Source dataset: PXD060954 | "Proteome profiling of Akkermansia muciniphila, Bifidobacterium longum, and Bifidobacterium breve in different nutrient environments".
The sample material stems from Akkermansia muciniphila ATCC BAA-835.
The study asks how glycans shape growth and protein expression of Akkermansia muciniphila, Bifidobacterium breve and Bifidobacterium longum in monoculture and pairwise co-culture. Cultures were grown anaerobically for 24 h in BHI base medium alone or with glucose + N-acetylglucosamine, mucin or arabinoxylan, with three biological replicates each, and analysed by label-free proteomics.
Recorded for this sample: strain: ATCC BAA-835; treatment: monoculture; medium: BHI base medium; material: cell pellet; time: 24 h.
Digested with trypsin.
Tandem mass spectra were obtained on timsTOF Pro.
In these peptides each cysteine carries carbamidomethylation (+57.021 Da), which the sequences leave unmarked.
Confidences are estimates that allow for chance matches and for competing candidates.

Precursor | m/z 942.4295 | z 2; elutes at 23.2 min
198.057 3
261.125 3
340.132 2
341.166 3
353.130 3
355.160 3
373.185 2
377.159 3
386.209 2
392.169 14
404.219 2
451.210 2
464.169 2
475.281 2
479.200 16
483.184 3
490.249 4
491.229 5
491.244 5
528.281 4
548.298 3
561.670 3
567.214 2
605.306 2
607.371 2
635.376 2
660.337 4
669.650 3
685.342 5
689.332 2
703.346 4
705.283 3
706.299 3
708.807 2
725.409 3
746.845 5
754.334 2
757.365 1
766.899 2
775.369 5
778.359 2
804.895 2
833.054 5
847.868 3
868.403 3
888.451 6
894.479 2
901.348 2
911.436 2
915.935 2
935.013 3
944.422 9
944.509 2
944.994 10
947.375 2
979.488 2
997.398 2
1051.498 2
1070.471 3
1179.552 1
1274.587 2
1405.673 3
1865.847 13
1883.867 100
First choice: M[+15.9949]MISPEQYIDGLEWR 60% / MM[+15.9949]ISPEQYIDGLEWR 25%
The peaks do not settle the modification site.
Species: Akkermansia muciniphila; Observed mass: 1882.844 Da
What each peak is under the best match:
m/z 490.25: y3 +EWR
m/z 660.34: y5 +GL
m/z 775.37: y6 +D
m/z 888.45: y7 +I
m/z 1405.67: y11
m/z 703.35: y11^2
m/z 746.85: y12^2 +S
m/z 392.17: b3 +M[+15.9949]MI
m/z 479.20: b4 +S
m/z 705.28: b6 +PE
m/z 757.37: y6-H2O
m/z 1883.87: prec
m/z 355.16: int PEQ